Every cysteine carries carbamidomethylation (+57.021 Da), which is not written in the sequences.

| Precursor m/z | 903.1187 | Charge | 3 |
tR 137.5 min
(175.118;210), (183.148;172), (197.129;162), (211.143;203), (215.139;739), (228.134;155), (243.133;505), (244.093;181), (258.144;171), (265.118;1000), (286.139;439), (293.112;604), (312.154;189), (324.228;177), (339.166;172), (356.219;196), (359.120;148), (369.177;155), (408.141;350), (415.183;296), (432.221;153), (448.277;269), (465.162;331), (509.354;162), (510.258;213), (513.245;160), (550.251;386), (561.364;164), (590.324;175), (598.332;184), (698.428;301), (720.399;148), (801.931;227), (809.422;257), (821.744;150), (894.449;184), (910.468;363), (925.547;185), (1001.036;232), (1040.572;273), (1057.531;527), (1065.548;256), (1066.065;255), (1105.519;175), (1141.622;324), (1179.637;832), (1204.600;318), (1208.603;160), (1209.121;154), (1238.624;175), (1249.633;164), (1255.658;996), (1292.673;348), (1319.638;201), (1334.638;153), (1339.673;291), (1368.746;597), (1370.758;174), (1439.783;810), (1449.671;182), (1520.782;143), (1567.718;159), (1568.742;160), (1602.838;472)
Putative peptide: YEDGIEGVELYAINTDVQHLSTLK, probability 99%
Mods: none
Calculated monoisotopic mass: 2706.3388 Da
Matched intensity: 54%
From protein: Cell division protein FtsZ (ftsZ, O66809)
Protein positions: 27-50
Organism: Aquifex aeolicus
Residues the ladder does not order: Y1-E2, G7-L10, V17-Q18, S21-K24
Fragment ions: 197.129 -> int TL-18 | 215.139 -> int TL | 228.134 -> int IN | 243.133 -> int IE | 265.118 -> a2 | 286.139 -> int DGI | 293.112 -> b2 | 408.141 -> b3 | 415.183 -> int EDGI | 448.277 -> y4 | 465.162 -> b4 | 561.364 -> y5 | 698.428 -> y6 | 720.399 -> y13^2 | 801.931 -> y14^2 | 925.547 -> y8 | 1001.036 -> y18^2 | 1040.572 -> y9 | 1065.548 -> y19^2 | 1105.519 -> b10 | 1141.622 -> y10 | 1238.624 -> y11-17 | 1255.658 -> y11 | 1368.746 -> y12 | 1439.783 -> y13 | 1602.838 -> y14

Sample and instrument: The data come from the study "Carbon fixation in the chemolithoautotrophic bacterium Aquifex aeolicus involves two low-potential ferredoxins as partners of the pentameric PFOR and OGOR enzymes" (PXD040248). The sample analysed here came from Aquifex aeolicus. Conditions of this sample: strain: VF5; material: cells; medium: SME mineral medium with thiosulfate under H2/CO2; time: late exponential phase; extract: total protein extract (5% SDS), S-Trap digestion. Digestion: trypsin. Recorded with HCD fragmentation (instrument: Q Exactive).